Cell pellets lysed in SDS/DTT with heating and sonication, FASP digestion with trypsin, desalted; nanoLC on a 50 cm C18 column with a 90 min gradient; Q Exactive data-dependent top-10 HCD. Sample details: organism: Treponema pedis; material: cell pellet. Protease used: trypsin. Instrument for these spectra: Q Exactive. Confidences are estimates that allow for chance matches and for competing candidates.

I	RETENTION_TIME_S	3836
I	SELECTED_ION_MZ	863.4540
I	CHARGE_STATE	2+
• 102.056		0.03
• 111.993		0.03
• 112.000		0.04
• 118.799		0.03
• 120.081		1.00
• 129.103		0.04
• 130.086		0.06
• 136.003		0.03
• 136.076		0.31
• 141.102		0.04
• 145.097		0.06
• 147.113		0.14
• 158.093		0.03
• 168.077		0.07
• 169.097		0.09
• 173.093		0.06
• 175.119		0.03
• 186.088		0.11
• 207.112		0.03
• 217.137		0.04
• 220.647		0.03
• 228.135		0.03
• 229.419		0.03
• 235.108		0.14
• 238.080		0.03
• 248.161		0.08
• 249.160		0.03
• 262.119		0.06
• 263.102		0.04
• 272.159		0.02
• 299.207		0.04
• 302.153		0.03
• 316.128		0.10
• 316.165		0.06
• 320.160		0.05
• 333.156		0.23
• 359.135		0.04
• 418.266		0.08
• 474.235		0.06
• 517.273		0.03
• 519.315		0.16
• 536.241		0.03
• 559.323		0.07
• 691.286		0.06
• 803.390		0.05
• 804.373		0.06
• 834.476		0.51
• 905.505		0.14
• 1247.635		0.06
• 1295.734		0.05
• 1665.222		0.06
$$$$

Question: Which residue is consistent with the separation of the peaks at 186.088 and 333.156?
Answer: The difference is 147.068, which corresponds to phenylalanine (F), residue mass 147.068.

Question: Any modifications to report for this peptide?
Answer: None to report.

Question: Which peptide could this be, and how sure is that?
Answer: {"QGFFNNLAPAFTGITK": "99%"}

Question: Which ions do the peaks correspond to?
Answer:
* 147.11 = y1+
* 248.16 = y2+
* 418.27 = y4+
* 519.32 = y5+
* 834.48 = y8+
* 905.51 = y9+
* 186.09 = b2+
* 333.16 = b3+
* 129.10 = y1-H2O+
* 130.09 = y1-NH3+
* 168.08 = b2-H2O+
* 316.13 = b3-NH3+
* 691.29 = b6-NH3+
* 803.39 = b7-H2O+
* 804.37 = b7-NH3+
* 158.09 = a2+
* 141.10 = internal AP-CO
* 169.10 = internal AP
* 228.14 = internal NL
* 262.12 = internal FN
* 272.16 = internal TGI
* 316.17 = internal PAF
* 320.16 = internal AFT
* 474.24 = internal PAFTG
* 120.08 = imm F

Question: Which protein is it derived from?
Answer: ATPase AAA (TPE_1947, S6A4G5, Treponema pedis), residues 376 to 391.

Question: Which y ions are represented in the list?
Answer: y1, y2, y4, y5, y8 and y9.

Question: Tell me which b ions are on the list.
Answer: b2 and b3.

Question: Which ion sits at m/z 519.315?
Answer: The peak at m/z 519.315 is assigned to y5+, which represents the last 5 residues (TGITK), charge 1+.